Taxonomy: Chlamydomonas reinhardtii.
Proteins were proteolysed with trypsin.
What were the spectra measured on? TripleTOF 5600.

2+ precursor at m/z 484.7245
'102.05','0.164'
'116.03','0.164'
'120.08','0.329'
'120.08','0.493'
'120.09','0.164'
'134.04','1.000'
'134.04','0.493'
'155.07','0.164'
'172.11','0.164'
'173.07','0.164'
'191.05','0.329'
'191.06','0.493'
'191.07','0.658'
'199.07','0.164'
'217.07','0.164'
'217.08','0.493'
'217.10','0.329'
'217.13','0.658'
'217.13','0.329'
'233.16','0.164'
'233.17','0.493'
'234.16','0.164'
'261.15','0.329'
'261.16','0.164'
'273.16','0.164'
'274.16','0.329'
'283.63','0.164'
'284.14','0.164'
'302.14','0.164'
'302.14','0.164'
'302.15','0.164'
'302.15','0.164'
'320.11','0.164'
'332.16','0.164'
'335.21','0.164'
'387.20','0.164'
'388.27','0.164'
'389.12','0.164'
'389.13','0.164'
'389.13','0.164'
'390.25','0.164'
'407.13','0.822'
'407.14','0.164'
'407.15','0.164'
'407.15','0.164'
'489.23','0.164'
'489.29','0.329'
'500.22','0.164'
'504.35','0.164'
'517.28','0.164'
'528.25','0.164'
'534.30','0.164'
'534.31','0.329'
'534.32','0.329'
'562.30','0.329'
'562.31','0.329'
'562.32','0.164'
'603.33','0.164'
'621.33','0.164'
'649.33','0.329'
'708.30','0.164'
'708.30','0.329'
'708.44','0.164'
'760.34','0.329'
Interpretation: FLGPFSEGD [almost certain, 98%]
PTMs: none | Chemical formula: C45H61N9O15 | Stretches of unproven order: F1-L2, G3-F5
Identified fragments: 191.07 -> y2 | 120.08 -> immonium F | 134.04 -> y1 | 233.17 -> a2 | 562.31 -> b5 | 649.33 -> b6 | 261.16 -> b2 | 320.11 -> y3 | 332.16 -> internal PFS | 389.13 -> y4-H2O | 407.14 -> y4 | 708.30 -> y7